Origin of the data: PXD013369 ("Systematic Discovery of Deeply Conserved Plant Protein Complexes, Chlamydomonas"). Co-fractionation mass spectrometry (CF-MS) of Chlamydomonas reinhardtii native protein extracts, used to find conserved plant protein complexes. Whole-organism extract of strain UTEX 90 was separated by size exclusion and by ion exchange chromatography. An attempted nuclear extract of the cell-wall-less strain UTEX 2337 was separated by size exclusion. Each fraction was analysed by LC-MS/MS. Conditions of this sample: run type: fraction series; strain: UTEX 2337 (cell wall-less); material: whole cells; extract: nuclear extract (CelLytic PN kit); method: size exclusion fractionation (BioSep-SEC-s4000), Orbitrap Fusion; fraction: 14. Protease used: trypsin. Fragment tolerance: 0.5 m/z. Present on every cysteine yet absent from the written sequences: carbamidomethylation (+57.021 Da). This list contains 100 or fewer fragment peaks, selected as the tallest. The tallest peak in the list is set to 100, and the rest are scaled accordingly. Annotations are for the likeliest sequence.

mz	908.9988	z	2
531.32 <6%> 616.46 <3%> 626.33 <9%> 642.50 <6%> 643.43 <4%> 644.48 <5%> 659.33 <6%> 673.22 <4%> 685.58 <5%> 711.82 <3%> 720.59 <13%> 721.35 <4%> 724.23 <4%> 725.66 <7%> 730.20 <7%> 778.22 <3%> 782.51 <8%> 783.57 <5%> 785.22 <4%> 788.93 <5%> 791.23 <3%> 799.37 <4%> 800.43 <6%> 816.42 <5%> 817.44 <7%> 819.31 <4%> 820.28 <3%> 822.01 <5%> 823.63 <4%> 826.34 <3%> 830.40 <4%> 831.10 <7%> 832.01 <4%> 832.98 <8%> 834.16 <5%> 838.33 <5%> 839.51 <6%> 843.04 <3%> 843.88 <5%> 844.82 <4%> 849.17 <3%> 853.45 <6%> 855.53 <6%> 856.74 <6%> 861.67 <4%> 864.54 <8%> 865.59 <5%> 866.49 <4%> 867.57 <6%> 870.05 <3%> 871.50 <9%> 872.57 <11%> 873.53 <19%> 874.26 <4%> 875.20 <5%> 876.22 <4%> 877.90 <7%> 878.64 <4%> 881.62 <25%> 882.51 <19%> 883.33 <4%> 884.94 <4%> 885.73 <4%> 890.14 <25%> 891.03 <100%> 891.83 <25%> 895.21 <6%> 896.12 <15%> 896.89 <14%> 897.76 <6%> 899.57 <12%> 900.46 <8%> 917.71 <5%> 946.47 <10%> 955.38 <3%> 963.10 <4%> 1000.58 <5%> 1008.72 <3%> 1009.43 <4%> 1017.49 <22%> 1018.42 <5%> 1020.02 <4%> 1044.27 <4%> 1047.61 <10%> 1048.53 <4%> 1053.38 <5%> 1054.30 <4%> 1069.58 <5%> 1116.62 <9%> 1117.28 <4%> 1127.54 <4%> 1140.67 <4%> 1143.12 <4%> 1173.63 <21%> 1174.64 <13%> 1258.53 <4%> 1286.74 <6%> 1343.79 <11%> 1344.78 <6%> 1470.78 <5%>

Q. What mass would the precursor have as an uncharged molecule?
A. (m/z − 1.00728) × 2 = 1815.983 Da.

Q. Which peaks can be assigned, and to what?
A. 659.33 is y6; 817.44 is y8; 946.47 is y9; 1017.49 is y10; 1116.62 is y11; 1173.63 is y12; 1343.79 is y14; 871.50 is b10; 1000.58 is b11; 1470.78 is b16; 626.33 is b7-H2O; 782.51 is b9-H2O; 853.45 is b10-H2O; 1069.58 is b12-H2O; 1140.67 is b13-H2O; 616.46 is a7; 783.57 is b9-H2O 13C; 1018.42 is y10 13C; 1174.64 is y12 13C; 1344.78 is y14 13C

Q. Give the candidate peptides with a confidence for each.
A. GVFGLGIGVAESAQLATAR [confident, 99%]

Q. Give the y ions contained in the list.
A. y6, y8, y9, y10, y11, y12 and y14.